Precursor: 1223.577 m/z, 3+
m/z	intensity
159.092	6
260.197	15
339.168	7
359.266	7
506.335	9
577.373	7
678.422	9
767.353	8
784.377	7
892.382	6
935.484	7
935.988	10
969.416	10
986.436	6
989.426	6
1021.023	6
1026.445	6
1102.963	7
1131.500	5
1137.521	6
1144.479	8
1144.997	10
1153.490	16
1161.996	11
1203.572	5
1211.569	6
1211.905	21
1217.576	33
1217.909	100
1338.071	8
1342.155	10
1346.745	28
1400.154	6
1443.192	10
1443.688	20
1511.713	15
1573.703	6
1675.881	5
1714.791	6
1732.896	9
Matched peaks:
| m/z | ion |
|---|---|
| 260.197 | y2 +LK |
| 359.266 | y3 +V |
| 506.335 | y4 +F |
| 577.373 | y5 +A |
| 678.422 | y6 +T |
| 1346.745 | y12 |
| 1675.881 | y16 |
| 1732.896 | y17 +G |
| 935.484 | y18++ +H |
| 1021.023 | y20++ +GN |
| 1342.155 | y26++ |
| 1443.192 | y28++ +SD |
| 1511.713 | y29++ +H |
| 784.377 | b6 |
| 986.436 | b8 +SD |
| 1161.996 | b22++ |
| 339.168 | b3-NH3 |
| 767.353 | b6-NH3 |
| 969.416 | b8-NH3 |
| 1102.963 | b21-NH3++ |
| 1153.490 | b22-NH3++ |
| 1338.071 | b26-NH3++ |
| 1573.703 | b30-NH3++ |
| 1217.576 | precursor-H2O+++ |
| 1217.909 | precursor-NH3+++ |
| 159.092 | immonium W |
| 935.988 | y18++ iso1 |
| 1443.688 | y28++ iso1 |
Putative peptide: QLNYQHSDGSYSTFGNHGGGNTPGNTWLTAFVLK
Posterior probability: 90%
Calculated monoisotopic mass: 3667.7080 Da
Backbone bonds with an ion: 13 of 33
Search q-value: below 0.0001
From protein: Pregnancy zone protein (Pzp, Q61838)
Precursor neutral mass: 3667.709 Da

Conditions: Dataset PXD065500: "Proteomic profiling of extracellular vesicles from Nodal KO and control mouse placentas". organism=Mus musculus. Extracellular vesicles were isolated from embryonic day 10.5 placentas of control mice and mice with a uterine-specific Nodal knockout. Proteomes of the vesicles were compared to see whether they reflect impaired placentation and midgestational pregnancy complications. The sample: material: placental extracellular vesicles; time: embryonic day 10.5; extract: size exclusion chromatography EVs, gel band. Protease used: trypsin. Spectra from Orbitrap Fusion.